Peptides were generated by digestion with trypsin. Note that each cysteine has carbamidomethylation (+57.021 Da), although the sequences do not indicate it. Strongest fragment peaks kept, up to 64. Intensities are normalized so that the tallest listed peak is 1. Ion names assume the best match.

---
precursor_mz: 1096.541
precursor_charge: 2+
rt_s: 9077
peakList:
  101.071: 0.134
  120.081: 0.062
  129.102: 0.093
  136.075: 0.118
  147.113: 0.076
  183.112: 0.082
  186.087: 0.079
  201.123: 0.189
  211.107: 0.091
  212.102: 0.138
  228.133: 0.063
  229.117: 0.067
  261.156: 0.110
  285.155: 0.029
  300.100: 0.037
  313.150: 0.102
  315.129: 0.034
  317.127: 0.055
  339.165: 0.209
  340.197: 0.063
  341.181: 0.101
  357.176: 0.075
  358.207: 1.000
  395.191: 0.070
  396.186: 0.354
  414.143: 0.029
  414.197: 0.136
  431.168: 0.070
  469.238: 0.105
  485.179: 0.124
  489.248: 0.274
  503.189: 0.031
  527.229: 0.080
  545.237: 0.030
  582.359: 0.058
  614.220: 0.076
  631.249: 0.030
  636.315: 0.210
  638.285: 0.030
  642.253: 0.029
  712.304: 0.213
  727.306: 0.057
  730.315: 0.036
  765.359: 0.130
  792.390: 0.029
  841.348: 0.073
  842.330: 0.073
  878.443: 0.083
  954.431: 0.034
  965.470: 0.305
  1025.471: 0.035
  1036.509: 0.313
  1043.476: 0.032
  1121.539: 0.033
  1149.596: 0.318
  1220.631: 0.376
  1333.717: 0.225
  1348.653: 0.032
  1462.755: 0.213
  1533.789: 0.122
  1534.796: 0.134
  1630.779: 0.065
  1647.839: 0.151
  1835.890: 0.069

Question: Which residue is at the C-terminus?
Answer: It is lysine (K).

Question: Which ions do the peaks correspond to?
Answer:
147.113	y1
261.156	y2
358.207	y3
489.248	y4
636.315	y5
765.359	y6
878.443	y7
965.470	y8
1036.509	y9
1149.596	y10
1220.631	y11
1333.717	y12
1462.755	y13
1533.789	y14
1647.839	y15
1835.890	y17
229.117	b2
357.176	b3
414.197	b4
545.237	b5
730.315	b7
1043.476	b10
129.102	y1-H2O
340.197	y3-H2O
341.181	y3-NH3
211.107	b2-H2O
339.165	b3-H2O
396.186	b4-H2O
527.229	b5-H2O
642.253	b6-NH3
712.304	b7-H2O
841.348	b8-H2O
842.330	b8-NH3
954.431	b9-H2O
1025.471	b10-H2O
201.123	a2
186.087	int(QG)
212.102	int(PN)
228.133	int(VQ)
285.155	int(VQG)
315.129	int(NAE)
317.127	int(QGM)
431.168	int(QGMN)
101.071	Imm-Q
120.081	Imm-F
1534.796	y14 M+1

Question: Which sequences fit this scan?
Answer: EVQGMNAELALASLEFMPNK
How sure: very strong

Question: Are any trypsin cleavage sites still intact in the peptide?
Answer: It has none.